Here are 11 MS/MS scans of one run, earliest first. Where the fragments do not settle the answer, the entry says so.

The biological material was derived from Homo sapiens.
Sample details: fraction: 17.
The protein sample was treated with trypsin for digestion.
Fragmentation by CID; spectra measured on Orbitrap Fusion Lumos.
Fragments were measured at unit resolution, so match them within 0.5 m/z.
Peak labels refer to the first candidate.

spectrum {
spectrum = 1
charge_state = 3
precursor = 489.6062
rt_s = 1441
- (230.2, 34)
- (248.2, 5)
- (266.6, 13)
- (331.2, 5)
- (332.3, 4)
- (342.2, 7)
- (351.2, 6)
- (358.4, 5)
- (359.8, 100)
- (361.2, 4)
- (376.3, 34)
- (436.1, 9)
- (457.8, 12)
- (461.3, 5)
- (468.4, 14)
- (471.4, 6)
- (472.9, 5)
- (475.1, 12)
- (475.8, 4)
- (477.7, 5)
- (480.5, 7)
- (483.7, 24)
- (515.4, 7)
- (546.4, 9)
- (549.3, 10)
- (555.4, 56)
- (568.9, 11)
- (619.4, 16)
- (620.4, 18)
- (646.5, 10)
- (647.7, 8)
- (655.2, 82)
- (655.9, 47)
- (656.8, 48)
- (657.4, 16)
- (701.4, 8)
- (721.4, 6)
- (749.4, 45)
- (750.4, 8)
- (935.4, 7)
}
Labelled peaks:
y1	376.3
y2^2+	266.6
y4^2+	359.8
y8^2+	568.9
b1	331.2
b3	549.3
b4	620.4
b5	749.4
b7	935.4
b7^2+	468.4
b8^2+	546.4
y1-H2O	358.4
y2-NH3	515.4
y4-NH3	701.4
p-H2O^3+	483.7
b5 M+1	750.4
Best hit: (tmt)-TSMAEGERK(tmt), firm, 99%
Modifications: a TMT 6/10/11-plex tag on the N-terminus and a TMT 6/10/11-plex tag on K9 | Monoisotopic mass: 1465.7965 Da | Error: +0.2 ppm | Cleavages seen: 6 of 8 | Measured neutral mass: 1465.797 Da | Stretches of unproven order: S2-M3, G6-E7

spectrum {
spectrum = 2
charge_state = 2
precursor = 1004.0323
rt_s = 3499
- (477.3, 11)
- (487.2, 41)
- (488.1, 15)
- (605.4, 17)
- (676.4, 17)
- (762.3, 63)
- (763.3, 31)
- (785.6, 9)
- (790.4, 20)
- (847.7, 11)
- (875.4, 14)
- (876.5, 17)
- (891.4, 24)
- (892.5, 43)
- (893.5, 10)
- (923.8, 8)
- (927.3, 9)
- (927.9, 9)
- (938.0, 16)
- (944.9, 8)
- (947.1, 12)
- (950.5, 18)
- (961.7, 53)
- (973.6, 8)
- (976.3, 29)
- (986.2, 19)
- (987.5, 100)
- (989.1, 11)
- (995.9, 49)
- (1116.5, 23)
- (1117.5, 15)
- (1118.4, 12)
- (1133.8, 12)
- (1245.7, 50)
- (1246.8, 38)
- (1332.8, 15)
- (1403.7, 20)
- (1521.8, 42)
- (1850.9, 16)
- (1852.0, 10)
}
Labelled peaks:
y2	477.3
y3	605.4
y4	676.4
y5	790.4
y6	891.4
y9	1245.7
b3	487.2
b5	762.3
b6	875.4
b8	1116.5
y7-NH3	987.5
p-NH3^2+	995.9
b3 M+1	488.1
b5 M+1	763.3
b8 M+1	1117.5
y9 M+1	1246.8
Best hit: (tmt)-AADC(cam)DLQITNAQTK(tmt), firm, 99%
Modifications: a TMT 6/10/11-plex tag on the N-terminus, carbamidomethylation on C4 and a TMT 6/10/11-plex tag on K14 | Monoisotopic mass: 2006.0508 Da | Error: -0.4 ppm | Cleavages seen: 8 of 13 | Measured neutral mass: 2006.050 Da | Stretches of unproven order: A1-D3, C4-D5, Q7-I8, T13-K14

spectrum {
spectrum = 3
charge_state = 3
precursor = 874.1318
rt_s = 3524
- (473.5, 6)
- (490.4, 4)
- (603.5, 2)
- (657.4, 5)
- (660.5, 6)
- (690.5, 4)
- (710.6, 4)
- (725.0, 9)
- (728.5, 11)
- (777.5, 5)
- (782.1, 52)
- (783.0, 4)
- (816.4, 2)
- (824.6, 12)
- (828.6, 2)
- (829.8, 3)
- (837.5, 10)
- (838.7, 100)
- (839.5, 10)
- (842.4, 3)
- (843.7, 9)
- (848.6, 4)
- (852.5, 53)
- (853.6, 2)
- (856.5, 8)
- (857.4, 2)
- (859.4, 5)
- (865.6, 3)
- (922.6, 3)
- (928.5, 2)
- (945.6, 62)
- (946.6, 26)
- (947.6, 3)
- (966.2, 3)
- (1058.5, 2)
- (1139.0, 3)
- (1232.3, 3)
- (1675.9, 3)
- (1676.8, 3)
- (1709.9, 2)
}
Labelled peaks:
y2	490.4
y3	603.5
y4	690.5
y5	777.5
y6	848.6
y7	945.6
b7^2+	660.5
b8^2+	725.0
b9^2+	782.1
b10	1675.9
b10^2+	838.7
b12^2+	922.6
b13^2+	966.2
y7-NH3	928.5
y7 M+1	946.6
b10 M+1	1676.8
Best hit: (tmt)-DK(tmt)EQC(cam)AEENIPASSLNK(tmt), firm, 99%
Modifications: a TMT 6/10/11-plex tag on the N-terminus, a TMT 6/10/11-plex tag on K2, carbamidomethylation on C5 and a TMT 6/10/11-plex tag on K17 | Monoisotopic mass: 2619.3783 Da | Error: -1.8 ppm | Cleavages seen: 9 of 16 | Measured neutral mass: 2619.374 Da | Stretches of unproven order: D1-E7, N16-K17

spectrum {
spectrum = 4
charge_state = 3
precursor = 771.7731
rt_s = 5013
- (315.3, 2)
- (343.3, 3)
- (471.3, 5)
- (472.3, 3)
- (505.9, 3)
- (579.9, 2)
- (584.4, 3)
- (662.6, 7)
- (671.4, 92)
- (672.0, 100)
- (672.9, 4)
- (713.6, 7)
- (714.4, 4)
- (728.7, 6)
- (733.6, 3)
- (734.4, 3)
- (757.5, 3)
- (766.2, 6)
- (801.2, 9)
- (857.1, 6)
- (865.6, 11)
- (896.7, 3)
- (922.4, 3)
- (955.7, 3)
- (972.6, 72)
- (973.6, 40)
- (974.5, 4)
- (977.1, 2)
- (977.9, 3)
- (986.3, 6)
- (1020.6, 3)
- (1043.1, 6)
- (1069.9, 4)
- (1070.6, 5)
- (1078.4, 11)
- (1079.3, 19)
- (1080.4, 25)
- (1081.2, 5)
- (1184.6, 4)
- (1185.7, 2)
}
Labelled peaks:
y2	733.6
y3	896.7
y4^2+	505.9
y7^2+	671.4
y10^2+	801.2
y11^2+	865.6
y13^2+	986.3
b1	343.3
b2	471.3
b3	584.4
b4	713.6
b7	972.6
a1	315.3
b7 M+1	973.6
Best hit: (tmt)-LQIEGSDPSFNYK(tmt)K(tmt), firm, 99%
Modifications: a TMT 6/10/11-plex tag on the N-terminus, a TMT 6/10/11-plex tag on K13 and a TMT 6/10/11-plex tag on K14 | Monoisotopic mass: 2312.2985 Da | Error: -0.4 ppm | Cleavages seen: 8 of 13 | Measured neutral mass: 2312.297 Da | Stretches of unproven order: G5-D7, P8-F10

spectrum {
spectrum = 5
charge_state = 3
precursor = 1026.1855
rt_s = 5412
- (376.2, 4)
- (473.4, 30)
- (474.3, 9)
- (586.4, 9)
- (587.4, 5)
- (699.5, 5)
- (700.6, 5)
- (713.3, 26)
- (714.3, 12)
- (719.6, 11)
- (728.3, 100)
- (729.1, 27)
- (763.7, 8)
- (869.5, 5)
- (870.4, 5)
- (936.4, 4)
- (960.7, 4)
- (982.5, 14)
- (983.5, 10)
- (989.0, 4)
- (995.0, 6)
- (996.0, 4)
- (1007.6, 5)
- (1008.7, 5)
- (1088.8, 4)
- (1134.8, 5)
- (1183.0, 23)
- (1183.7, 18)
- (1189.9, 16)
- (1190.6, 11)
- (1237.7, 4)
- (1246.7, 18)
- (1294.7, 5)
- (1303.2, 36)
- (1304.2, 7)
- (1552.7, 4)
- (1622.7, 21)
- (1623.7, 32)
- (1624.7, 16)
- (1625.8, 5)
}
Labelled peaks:
y1	376.2
y2	473.4
y3	586.4
y4	699.5
y6	960.7
y7	1088.8
y11^2+	728.3
y12^2+	763.7
y20^2+	1183.0
y21^2+	1246.7
b6	713.3
b15	1622.7
b19^2+	995.0
y25-H2O^3+	982.5
y8 or b22^2+	1189.9
y2 M+1	474.3
b6 M+1	714.3
Best hit: (ac)-AEGERQPPPDSSEEAPPATQNFIIPK(tmt), good, 90%
Modifications: acetylation on the N-terminus and a TMT 6/10/11-plex tag on K26 | Monoisotopic mass: 3075.5352 Da | Error: -0.2 ppm | Cleavages seen: 10 of 25 | Measured neutral mass: 3075.535 Da | Stretches of unproven order: A1-R5, P7-E14, P16-T19, N21-F22

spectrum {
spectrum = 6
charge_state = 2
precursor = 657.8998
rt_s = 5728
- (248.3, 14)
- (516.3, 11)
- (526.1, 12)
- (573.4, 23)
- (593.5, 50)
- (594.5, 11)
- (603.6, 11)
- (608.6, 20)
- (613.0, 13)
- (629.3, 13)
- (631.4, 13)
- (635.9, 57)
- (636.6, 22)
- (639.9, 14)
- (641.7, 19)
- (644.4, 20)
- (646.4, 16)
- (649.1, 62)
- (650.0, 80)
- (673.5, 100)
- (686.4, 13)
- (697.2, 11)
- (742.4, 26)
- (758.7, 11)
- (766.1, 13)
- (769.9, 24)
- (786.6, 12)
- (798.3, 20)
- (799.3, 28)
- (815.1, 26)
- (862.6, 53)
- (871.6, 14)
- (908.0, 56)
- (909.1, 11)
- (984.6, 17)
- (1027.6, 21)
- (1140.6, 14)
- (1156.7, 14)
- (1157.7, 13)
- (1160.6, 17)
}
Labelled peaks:
y4	516.3
y5	629.3
y6	742.4
y7	871.6
y8	984.6
b3	573.4
b4	686.4
b7	1027.6
b8	1140.6
p-H2O^2+	649.1
Best hit: (tmt)-TLELLNNIR, firm, 99%
Modifications: a TMT 6/10/11-plex tag on the N-terminus | Monoisotopic mass: 1313.7870 Da | Error: -1.5 ppm | Cleavages seen: 7 of 8 | Measured neutral mass: 1313.785 Da | Stretches of unproven order: none

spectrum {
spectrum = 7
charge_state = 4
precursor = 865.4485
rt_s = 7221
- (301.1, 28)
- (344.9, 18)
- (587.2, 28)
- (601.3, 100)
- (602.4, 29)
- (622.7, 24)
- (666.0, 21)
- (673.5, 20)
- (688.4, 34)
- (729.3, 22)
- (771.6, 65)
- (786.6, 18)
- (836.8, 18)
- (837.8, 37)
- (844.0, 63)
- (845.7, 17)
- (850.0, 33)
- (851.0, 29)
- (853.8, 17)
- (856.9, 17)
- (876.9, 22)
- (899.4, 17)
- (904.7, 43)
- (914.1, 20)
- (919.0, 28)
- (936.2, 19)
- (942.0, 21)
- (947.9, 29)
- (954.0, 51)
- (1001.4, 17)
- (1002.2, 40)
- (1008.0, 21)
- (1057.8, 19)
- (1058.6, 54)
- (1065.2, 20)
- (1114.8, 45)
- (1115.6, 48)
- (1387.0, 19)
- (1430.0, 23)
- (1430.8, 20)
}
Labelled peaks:
y3	601.3
y4	688.4
y4^2+	344.9
y11^2+	729.3
y18^2+	1065.2
b3	587.2
b5	771.6
b6	899.4
b10^2+	666.0
b14^2+	836.8
b17^2+	1001.4
b19^2+	1114.8
b25^2+	1430.0
b16-H2O^2+	936.2
a1 or y3^2+	301.1
y15-NH3^2+ or y15-H2O^2+	942.0
y3 M+1	602.4
Best hit: (tmt)-VEEPSQC(cam)LASGTAISELIIEDNNASPQK(tmt), good, 90%
Modifications: a TMT 6/10/11-plex tag on the N-terminus, carbamidomethylation on C7 and a TMT 6/10/11-plex tag on K28 | Monoisotopic mass: 3457.7652 Da | Error: -0.1 ppm | Cleavages seen: 9 of 27 | Measured neutral mass: 3457.765 Da | Stretches of unproven order: V1-E3, P4-S5, C7-S10, G11-I14, S15-L17, E20-A24, P26-K28

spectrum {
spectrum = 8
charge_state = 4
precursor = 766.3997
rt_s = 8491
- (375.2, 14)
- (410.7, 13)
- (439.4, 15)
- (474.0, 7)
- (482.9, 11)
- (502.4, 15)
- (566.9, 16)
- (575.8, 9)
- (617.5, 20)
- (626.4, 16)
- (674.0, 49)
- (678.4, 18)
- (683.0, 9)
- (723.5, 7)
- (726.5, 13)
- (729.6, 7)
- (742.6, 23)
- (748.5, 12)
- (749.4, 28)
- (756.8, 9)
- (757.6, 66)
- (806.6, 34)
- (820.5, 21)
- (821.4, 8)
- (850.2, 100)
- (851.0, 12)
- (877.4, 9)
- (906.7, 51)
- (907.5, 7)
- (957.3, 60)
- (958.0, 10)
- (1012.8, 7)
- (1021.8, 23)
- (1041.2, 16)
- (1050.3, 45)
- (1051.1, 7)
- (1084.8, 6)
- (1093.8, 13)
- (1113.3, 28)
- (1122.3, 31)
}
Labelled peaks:
y13^2+	806.6
y14^2+	850.2
y15^2+	906.7
y16^2+	957.3
y17^2+	1021.8
y18^2+	1050.3
y19^2+	1093.8
y19^3+	729.6
y20^2+	1122.3
b4	678.4
b5	749.4
b6	820.5
b7	877.4
b7^2+	439.4
b8^2+	482.9
b12^2+	683.0
b13^2+	726.5
y17-H2O^2+	1012.8
y18-H2O^2+	1041.2
y19-H2O^2+	1084.8
y19-H2O^3+	723.5
y20-H2O^2+	1113.3
b6 M+1	821.4
Best hit: (tmt)-TFAEAAGSGETLSVDQLVTFLQHQQR, good, 90%
Modifications: a TMT 6/10/11-plex tag on the N-terminus | Monoisotopic mass: 3061.5672 Da | Error: +0.8 ppm | Cleavages seen: 10 of 25 | Measured neutral mass: 3061.570 Da | Stretches of unproven order: T1-E4, V14-R26

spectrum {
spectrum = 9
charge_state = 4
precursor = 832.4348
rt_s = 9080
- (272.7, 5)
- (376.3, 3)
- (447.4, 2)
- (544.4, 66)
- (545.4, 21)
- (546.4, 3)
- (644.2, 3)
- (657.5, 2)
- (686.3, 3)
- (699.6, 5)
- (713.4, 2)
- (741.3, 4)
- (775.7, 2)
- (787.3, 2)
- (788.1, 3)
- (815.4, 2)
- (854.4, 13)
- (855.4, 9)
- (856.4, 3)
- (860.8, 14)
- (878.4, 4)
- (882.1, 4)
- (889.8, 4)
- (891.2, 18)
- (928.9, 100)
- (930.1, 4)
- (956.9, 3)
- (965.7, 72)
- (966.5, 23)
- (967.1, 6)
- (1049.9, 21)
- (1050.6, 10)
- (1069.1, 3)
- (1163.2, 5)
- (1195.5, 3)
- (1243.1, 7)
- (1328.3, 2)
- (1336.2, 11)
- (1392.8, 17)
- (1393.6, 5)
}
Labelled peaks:
y1	376.3
y2	447.4
y3	544.4
y3^2+	272.7
y4	657.5
y10^2+	699.6
y11^2+	878.4
b11^2+	965.7
b13^2+	1049.9
y3 M+1	545.4
Best hit: (tmt)-EFFWNVEEDFK(tmt)PAPEC(cam)WIPAK(tmt), good, 90%
Modifications: a TMT 6/10/11-plex tag on the N-terminus, a TMT 6/10/11-plex tag on K11, carbamidomethylation on C16 and a TMT 6/10/11-plex tag on K21 | Monoisotopic mass: 3325.7090 Da | Error: +0.3 ppm | Cleavages seen: 7 of 20 | Measured neutral mass: 3325.710 Da | Stretches of unproven order: E1-F10, P12-A13, P14-W17

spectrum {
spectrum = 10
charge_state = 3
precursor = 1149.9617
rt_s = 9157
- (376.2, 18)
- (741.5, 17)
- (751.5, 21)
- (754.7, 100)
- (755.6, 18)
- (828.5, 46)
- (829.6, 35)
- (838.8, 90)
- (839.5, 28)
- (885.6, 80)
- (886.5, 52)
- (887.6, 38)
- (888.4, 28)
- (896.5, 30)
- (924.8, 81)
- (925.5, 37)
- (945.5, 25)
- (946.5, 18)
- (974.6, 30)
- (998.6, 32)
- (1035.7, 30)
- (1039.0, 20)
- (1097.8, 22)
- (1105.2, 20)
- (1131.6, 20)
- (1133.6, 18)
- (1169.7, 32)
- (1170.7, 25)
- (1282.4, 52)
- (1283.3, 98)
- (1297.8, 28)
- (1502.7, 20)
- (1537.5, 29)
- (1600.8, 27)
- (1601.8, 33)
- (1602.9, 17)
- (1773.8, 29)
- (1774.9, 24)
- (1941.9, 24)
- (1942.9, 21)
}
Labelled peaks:
y1	376.2
y5	828.5
y6	885.6
y7	998.6
y9	1169.7
y11	1297.8
y13^2+	754.7
y15^2+	838.8
y16^2+	896.5
y17^2+	924.8
y19^2+	1039.0
b8	945.5
b9	1131.6
b12^2+	751.5
b13	1600.8
b24^2+	1282.4
y6 M+1	886.5
b8 M+1	946.5
y9 M+1	1170.7
b13 M+1	1601.8
Best hit: (tmt)-SALGAMGQWQLEVGDPAPLGAGNLGPELIK(tmt), good, 90%
Modifications: a TMT 6/10/11-plex tag on the N-terminus and a TMT 6/10/11-plex tag on K30 | Monoisotopic mass: 3446.8638 Da | Error: -0.1 ppm | Cleavages seen: 14 of 29 | Measured neutral mass: 3446.863 Da | Stretches of unproven order: S1-Q8, Q10-L11, P16-A17, P18-L19, G20-A21, G22-N23, P26-I29

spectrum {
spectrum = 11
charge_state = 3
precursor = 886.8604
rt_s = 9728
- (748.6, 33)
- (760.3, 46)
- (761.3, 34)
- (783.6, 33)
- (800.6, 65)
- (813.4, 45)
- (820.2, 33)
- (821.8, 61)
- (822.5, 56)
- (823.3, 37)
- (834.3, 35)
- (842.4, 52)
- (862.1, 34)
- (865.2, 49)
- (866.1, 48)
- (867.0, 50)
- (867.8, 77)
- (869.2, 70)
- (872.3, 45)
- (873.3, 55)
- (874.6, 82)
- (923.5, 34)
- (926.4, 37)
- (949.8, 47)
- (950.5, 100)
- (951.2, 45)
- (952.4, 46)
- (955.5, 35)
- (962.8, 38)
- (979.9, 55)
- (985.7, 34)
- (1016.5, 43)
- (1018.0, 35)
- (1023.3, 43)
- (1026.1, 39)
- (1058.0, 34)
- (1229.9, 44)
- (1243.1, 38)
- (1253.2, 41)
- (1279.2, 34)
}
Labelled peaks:
y8	926.4
y12^2+	822.5
b8	1016.5
b12^2+	867.0
b19^2+	1243.1
Best hit: (tmt)-ALAMTALDVIFK(tmt)PELLEGIR, tentative, 60%
Measured neutral mass: 2657.559 Da